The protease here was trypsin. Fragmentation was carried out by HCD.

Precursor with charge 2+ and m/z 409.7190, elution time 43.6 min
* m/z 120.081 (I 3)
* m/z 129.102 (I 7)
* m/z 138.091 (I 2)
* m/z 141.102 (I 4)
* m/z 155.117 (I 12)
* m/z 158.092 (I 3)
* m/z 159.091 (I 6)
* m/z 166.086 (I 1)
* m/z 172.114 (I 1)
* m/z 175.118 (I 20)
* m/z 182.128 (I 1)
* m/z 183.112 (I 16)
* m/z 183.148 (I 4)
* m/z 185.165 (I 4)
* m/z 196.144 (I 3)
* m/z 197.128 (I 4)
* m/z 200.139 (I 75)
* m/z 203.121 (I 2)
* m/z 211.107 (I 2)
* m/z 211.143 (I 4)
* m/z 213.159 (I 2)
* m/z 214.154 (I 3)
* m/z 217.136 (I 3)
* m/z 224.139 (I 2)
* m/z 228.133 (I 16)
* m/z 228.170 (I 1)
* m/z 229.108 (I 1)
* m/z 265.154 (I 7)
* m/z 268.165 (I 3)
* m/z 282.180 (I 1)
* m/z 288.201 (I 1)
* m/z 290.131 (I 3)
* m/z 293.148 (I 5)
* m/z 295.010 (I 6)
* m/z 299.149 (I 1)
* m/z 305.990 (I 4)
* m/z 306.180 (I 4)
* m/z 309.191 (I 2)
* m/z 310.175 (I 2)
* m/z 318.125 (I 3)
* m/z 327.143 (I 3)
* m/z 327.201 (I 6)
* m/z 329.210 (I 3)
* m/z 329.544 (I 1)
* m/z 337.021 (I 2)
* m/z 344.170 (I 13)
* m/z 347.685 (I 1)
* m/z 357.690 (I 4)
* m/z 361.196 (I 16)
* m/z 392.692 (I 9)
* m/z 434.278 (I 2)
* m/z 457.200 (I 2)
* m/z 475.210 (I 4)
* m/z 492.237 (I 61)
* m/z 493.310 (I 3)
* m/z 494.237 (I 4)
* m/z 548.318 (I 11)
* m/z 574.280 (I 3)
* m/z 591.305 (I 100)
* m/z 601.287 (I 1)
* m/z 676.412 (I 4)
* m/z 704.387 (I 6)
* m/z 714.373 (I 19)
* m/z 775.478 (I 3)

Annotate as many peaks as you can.
175.118 → y1 +R
361.196 → y2 +W
492.237 → y3 +M
591.305 → y4 +V
704.387 → y5 +L
228.133 → b2 +NL
327.201 → b3 +V
158.092 → y1-NH3
344.170 → y2-NH3
475.210 → y3-NH3
574.280 → y4-NH3
211.107 → b2-NH3
309.191 → b3-H2O
310.175 → b3-NH3
200.139 → a2
185.165 → internal-LV-CO
213.159 → internal-LV
290.131 → internal-MW-CO
318.125 → internal-MW
159.091 → imm W

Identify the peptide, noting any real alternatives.
NLVMWR
Posterior probability: 99%
Alternatives: none found

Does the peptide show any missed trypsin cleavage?
It has none.

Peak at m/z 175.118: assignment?
That's y1 at m/z 175.118, in other words the last residue (R), charge 1+.

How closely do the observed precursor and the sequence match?
Error in ppm: -4.2 (calculated m/z 409.7207).

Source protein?
ER membrane protein complex subunit 9 (EMC9, Q9Y3B6), residues 146 to 151.